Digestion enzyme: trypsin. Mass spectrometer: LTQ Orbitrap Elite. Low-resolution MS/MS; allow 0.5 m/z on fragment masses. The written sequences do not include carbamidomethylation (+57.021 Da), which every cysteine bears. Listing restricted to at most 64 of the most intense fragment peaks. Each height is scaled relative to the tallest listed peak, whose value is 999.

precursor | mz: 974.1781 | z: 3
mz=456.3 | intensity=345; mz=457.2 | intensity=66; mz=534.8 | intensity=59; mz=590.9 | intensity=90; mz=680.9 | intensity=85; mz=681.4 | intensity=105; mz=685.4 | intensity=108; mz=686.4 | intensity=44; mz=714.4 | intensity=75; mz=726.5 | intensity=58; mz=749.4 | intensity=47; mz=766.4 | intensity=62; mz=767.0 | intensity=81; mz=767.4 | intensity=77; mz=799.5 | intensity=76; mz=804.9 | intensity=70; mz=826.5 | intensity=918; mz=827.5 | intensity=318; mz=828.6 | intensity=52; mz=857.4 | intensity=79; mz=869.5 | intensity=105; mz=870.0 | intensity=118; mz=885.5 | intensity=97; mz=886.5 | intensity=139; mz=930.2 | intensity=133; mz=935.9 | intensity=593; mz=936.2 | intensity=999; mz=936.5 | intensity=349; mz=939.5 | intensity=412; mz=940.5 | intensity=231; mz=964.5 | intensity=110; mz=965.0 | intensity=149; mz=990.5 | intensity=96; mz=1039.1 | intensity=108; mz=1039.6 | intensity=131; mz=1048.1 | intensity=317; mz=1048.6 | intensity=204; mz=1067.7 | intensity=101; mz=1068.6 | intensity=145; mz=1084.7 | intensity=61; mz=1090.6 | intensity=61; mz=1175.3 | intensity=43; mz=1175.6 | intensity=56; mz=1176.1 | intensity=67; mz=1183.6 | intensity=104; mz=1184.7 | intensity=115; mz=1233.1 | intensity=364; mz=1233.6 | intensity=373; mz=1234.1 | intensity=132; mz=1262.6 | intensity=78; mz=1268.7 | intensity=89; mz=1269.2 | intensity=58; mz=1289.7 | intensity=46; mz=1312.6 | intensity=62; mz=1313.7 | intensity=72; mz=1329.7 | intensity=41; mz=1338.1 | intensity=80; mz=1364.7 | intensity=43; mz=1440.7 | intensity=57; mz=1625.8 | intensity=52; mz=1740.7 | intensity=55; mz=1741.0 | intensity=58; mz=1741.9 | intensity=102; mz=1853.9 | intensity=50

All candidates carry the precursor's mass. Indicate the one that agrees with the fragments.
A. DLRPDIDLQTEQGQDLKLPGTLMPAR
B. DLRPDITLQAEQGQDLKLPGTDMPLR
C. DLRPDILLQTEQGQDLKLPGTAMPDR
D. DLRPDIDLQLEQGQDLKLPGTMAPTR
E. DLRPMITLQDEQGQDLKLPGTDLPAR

E - DLRPMITLQDEQGQDLKLPGTDLPAR. Matching b and y ions: 7 for A, 2 for B, 4 for C, 5 for D and 24 for E.

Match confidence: secure
Peak annotations: {"456.3": "y4", "826.5": "y8", "939.5": "y9", "1067.7": "y10", "590.9": "y11 2+", "870.0": "y16 2+", "1268.7": "y23 2+", "936.2": "y25 3+", "726.5": "b6", "1068.6": "b9", "1183.6": "b10", "1312.6": "b11", "1440.7": "b12", "749.4": "b13 2+", "1625.8": "b14", "1741.0": "b15", "1853.9": "b16", "1176.1": "b21 2+", "1233.1": "b22 2+", "1289.7": "b23 2+", "799.5": "a7", "457.2": "y4 M+1"}